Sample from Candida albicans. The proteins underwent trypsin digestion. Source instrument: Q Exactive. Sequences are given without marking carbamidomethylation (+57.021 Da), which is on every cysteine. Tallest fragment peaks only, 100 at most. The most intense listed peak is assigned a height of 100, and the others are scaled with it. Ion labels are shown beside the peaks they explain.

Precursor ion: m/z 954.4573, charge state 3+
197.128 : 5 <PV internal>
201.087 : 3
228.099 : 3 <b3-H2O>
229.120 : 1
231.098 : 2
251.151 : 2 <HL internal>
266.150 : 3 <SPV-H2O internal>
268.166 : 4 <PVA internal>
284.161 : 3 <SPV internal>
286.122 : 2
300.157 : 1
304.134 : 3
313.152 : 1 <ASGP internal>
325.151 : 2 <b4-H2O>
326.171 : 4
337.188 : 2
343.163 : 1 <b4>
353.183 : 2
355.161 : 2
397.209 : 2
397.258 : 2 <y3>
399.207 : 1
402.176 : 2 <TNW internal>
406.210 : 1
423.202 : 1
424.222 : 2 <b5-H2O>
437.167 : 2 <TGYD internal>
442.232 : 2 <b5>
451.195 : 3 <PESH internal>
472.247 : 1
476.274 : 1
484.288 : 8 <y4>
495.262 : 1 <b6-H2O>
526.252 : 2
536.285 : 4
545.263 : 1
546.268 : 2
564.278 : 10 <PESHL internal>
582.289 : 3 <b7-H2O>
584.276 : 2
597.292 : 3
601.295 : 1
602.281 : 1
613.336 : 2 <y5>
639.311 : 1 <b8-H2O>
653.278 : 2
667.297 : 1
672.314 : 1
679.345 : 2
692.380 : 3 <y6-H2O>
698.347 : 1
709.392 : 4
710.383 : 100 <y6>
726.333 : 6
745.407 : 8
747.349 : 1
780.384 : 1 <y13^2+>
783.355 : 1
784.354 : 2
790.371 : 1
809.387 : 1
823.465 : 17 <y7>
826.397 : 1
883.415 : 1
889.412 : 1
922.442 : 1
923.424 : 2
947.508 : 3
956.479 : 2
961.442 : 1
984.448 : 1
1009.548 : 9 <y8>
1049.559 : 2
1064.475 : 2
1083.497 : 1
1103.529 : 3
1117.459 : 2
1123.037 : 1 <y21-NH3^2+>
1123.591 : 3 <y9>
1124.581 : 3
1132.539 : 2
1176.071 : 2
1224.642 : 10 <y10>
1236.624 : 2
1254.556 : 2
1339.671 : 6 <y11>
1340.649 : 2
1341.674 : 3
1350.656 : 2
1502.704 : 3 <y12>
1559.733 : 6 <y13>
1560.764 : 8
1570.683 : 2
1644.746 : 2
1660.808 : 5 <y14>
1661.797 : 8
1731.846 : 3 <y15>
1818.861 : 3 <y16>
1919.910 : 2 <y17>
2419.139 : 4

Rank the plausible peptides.
1. ASSPVASGPSTTSATGYDTNWIPESHLK - 0.99

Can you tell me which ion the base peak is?
Peak at m/z 710.383, assigned y6: the last 6 residues (PESHLK), charge 1+.

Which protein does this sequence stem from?
Increased recombination centers protein 22-1 (IRC22-1, Q59YF4), residues 204 to 231.

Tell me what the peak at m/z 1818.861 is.
You are looking at y16 at m/z 1818.861, which corresponds to the last 16 residues (SATGYDTNWIPESHLK), charge 1+.

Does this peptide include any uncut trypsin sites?
No.